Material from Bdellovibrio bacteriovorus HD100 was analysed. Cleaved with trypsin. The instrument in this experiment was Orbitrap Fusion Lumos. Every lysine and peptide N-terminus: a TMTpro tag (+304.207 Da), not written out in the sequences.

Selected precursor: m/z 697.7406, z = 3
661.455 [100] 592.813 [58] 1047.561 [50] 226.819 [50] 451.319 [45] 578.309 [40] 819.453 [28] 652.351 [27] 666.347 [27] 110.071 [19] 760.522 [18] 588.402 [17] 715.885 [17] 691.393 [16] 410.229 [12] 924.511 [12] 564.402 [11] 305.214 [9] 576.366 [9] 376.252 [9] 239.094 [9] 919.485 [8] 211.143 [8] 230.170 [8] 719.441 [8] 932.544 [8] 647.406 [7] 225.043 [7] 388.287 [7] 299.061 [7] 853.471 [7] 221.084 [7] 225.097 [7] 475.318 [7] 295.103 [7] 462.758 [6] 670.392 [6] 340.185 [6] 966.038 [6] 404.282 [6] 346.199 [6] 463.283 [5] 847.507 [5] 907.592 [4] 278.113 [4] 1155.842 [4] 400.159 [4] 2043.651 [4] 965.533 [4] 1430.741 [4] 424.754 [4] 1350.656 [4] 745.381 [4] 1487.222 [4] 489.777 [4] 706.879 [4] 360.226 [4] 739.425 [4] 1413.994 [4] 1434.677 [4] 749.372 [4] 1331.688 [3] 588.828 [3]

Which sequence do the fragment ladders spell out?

The precursor ion at m/z 697.7406 carries charge 3+, so its neutral mass is 2090.200 Da.

The y series is read from the C-terminus and starts from water plus a proton (19.018):
y1 451.319: +432.301 = K(+304.21)
y2 564.402: +113.083 = L/I
y3 661.455: +97.053 = P
y4 760.522: +99.067 = V
y5 907.592: +147.070 = F
From the final y ion to the whole peptide (MH+): 1183.62 = a gap (residues unknown)

b series, read from the N-terminus, beginning at a proton (1.007):
b1 376.252: +375.245 = A with the terminal +304.21
b2 463.283: +87.031 = S
b3 578.309: +115.026 = D
b4 691.393: +113.084 = L/I
b5 819.453: +128.060 = Q
b6 932.544: +113.091 = L/I
b7 1047.561: +115.017 = D
b9 1331.688: +284.127 = a gap that may be F + H (this step gives no order)

Joining the ladders at b 1047.561 and y 907.592: 137.06 = H

With a calculated mass of 2090.202 Da, ASDIQIDHFVPLK is the matched peptide. Note that the steps do not separate L from I.

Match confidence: 0.99
What each peak is: [(661.455, "y(3)"), (592.813, "b(8)++"), (1047.561, "b(7)"), (451.319, "y(1)"), (578.309, "b(3)"), (819.453, "b(5)"), (666.347, "b(9)++"), (110.071, "imm(H)"), (760.522, "y(4)"), (715.885, "b(10)++"), (691.393, "b(4)"), (564.402, "y(2)"), (305.214, "cleaved tag"), (376.252, "b(1)"), (211.143, "PL internal"), (932.544, "b(6)"), (463.283, "b(2)"), (907.592, "y(5)"), (400.159, "DHF internal"), (706.879, "b(10)-H2O++"), (1331.688, "b(9)")]